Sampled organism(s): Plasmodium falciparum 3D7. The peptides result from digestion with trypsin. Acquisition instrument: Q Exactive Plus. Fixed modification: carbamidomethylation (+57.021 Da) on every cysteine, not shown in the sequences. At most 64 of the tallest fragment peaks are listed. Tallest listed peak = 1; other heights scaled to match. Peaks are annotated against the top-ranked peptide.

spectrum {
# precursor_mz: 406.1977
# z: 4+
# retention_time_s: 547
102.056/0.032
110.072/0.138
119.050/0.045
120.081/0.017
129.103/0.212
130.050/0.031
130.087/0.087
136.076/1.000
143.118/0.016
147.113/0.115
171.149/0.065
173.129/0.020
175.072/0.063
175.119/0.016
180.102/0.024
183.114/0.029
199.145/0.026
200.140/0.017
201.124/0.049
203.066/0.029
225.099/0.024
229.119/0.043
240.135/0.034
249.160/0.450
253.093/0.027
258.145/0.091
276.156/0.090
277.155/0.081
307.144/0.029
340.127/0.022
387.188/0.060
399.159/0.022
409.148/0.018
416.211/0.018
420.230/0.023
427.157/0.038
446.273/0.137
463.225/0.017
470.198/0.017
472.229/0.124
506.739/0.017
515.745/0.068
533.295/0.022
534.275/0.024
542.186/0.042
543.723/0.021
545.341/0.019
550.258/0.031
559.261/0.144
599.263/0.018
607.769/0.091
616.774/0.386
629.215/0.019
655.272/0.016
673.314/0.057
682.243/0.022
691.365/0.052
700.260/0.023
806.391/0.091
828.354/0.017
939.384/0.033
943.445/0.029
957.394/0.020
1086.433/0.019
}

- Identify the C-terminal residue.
  Lysine [K].

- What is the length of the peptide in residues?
  Number of residues: 14.

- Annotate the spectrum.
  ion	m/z
immonium E	102.056
immonium H	110.072
y1-H2O+	129.103
y1-NH3+	130.087
immonium Y	136.076
y1+	147.113
int. SS	175.072
int. AK	200.140
int. ID-CO	201.124
int. DS	203.066
int. SH	225.099
int. ID	229.119
a2+	249.160
int. HD	253.093
y2-H2O+	258.145
y2+	276.156
b2+	277.155
int. SHD	340.127
y3-H2O+	387.188
int. DSSH	427.157
y8-H2O++	463.225
y8++	472.229
y9-H2O++	506.739
y9++	515.745
y4+	533.295
y10-H2O++	550.258
y10++	559.261
y11-H2O++	607.769
y11++	616.774
y12++	673.314
y6+	691.365
y7+	806.391
y8+	943.445

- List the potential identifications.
  LYIDSSHDSAKEEK
Estimated confidence: almost certain